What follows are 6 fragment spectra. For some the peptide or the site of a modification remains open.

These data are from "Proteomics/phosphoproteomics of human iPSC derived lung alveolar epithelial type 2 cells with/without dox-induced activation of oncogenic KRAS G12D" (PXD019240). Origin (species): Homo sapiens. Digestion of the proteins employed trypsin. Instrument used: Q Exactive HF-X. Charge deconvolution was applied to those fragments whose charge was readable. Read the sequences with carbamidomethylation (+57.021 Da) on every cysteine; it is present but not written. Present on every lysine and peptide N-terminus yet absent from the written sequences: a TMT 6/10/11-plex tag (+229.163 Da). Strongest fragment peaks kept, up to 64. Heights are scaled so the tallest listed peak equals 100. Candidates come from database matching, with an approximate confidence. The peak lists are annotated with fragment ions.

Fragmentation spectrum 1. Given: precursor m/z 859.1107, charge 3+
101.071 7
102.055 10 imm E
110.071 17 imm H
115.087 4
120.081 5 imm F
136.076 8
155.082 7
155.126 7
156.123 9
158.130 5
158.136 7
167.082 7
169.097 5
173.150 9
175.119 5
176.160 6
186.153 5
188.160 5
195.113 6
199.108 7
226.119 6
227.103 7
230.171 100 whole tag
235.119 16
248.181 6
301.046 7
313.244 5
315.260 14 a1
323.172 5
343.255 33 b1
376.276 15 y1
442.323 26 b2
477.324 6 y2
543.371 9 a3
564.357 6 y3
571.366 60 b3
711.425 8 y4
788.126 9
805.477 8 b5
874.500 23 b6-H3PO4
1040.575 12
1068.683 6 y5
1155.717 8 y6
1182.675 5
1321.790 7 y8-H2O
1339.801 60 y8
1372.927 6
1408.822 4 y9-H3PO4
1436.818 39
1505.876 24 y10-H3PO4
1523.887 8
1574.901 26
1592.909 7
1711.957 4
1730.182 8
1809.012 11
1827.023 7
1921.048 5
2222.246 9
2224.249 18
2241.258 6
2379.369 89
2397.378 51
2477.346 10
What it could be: {"LVEPHS[Phospho]PS[Phospho]PSSKFSTK": "98%"}
Mass error: -0.1 ppm; Intensity explained: 48%; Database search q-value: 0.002; Protein: Zinc finger protein 609 (ZNF609, O15014); Measured neutral mass: 2574.310 Da; Residues whose order the peaks leave open: P4-H5, S6-S8, P9-S10

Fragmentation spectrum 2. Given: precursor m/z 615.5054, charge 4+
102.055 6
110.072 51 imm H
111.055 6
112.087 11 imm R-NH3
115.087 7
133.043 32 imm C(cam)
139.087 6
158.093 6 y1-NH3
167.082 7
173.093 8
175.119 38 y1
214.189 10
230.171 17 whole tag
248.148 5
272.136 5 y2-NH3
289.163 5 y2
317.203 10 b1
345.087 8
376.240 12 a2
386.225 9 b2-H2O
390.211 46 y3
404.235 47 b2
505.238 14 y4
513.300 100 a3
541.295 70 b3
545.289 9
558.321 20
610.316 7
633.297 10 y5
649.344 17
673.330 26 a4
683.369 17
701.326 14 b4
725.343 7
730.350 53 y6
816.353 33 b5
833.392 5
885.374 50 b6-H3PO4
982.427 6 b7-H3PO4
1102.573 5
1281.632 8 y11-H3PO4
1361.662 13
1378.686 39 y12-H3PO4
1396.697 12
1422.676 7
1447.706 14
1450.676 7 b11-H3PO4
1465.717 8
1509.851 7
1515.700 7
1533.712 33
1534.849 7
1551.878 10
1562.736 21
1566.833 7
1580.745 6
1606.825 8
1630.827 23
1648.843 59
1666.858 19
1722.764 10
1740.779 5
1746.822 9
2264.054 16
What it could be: {"SSHCDS[Phospho]PPRSQT[Phospho]PQDTNR": "85%", "SSHCDS[Phospho]PPRS[Phospho]QTPQDTNR": "10%"}
Positional isomers that this scan does not fully resolve.
Mass error: -0.5 ppm; Intensity explained: 61%; Protein: BCL2/adenovirus E1B 19 kDa protein-interacting protein 3 (BNIP3, Q12983); Measured neutral mass: 2457.992 Da; Residues whose order the peaks leave open: S6-T12

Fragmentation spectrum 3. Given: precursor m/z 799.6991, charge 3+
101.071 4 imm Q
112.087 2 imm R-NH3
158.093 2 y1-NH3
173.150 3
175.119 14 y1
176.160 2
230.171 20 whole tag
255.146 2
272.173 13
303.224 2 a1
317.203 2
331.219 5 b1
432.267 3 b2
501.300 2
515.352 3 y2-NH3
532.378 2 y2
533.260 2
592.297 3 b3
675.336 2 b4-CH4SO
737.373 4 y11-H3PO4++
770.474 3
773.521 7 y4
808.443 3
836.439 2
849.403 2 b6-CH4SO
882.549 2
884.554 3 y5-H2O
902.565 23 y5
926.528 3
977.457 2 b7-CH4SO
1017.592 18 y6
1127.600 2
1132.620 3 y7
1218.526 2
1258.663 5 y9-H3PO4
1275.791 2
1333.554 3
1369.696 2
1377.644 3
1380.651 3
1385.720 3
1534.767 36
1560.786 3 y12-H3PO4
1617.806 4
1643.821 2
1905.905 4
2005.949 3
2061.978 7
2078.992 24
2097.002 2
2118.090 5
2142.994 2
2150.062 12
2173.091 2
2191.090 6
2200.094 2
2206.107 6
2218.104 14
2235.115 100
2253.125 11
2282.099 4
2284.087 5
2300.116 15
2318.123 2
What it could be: {"TTCM[Oxidation]SSQGS[Phospho]DDEQIKR": "75%", "TTCM[Oxidation]SS[Phospho]QGSDDEQIKR": "20%"}
Positional isomers that this scan does not fully resolve.
Protein: Septin-10 (SEPTIN10, Q9P0V9); Measured neutral mass: 2396.075 Da

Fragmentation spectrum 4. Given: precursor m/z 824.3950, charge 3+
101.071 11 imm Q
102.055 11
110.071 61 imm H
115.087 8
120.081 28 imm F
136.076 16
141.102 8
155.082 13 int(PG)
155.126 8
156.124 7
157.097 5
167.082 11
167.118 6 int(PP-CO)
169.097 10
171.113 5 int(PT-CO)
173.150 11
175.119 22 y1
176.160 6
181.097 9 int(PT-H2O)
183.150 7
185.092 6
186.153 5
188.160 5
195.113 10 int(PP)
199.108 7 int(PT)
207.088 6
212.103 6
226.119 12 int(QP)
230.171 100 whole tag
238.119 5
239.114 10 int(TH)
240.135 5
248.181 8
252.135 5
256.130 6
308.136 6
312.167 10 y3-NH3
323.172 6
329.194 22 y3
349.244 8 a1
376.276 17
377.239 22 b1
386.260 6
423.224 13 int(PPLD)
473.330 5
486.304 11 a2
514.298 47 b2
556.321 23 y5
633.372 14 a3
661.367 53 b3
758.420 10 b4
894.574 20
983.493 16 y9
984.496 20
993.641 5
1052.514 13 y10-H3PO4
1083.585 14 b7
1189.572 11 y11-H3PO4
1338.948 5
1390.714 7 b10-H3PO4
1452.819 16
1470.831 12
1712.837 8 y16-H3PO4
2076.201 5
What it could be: {"FHFPPLDTHS[Phospho]PTNDVQPGR": "99%"}
Mass error: -0.1 ppm; Intensity explained: 68%; Protein: ETS translocation variant 3 (ETV3, P41162); Measured neutral mass: 2470.163 Da; Residues whose order the peaks leave open: P5-D7, T8-S10, P11-D14, V15-Q16, P17-G18

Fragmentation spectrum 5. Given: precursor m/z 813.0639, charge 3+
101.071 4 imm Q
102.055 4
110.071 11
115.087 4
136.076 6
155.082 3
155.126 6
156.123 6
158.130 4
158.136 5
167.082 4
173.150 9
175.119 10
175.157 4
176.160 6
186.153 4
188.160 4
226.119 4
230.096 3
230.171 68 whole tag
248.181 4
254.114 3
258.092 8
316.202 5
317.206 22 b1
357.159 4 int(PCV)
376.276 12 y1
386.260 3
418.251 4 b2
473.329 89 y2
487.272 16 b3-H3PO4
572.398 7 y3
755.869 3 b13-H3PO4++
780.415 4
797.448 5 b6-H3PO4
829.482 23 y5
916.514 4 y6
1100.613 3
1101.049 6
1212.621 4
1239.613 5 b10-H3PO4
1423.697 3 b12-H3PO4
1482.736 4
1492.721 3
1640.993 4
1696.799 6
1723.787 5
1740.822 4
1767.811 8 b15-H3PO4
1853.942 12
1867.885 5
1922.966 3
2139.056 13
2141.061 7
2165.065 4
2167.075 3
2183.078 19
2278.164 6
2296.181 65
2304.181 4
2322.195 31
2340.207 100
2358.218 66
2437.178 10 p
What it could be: {"STS[Phospho]GPRPGCQPSSPCVPK": "95%"}
Mass error: +0.1 ppm; Intensity explained: 36%; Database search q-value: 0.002; Protein: TRAF-type zinc finger domain-containing protein 1 (TRAFD1, O14545); Measured neutral mass: 2436.170 Da; Residues whose order the peaks leave open: S3-S12, P14-C15

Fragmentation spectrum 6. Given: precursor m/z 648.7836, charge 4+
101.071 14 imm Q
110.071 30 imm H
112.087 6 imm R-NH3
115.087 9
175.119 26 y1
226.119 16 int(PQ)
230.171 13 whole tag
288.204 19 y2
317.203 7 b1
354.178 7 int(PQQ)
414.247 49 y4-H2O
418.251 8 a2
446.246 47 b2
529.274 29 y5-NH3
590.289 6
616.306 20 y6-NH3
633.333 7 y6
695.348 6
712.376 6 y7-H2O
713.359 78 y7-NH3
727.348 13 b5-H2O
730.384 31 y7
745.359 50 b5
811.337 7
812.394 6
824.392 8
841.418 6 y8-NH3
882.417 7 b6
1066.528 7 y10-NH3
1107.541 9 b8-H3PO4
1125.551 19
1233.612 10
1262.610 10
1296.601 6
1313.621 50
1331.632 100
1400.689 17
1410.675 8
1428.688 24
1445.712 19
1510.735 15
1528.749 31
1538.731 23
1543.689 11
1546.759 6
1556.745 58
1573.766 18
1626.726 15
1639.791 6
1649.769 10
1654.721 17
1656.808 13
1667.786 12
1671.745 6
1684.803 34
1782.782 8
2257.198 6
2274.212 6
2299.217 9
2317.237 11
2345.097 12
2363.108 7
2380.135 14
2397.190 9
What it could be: {"SEPSDHS[Phospho]RHS[Phospho]PQQPSNGSLR": "95%"}
Mass error: -2.5 ppm; Intensity explained: 43%; Protein: Tight junction protein 1 (TJP1, Q07157); Measured neutral mass: 2591.105 Da; Residues whose order the peaks leave open: P3-D5, S7-Q13, S15-S18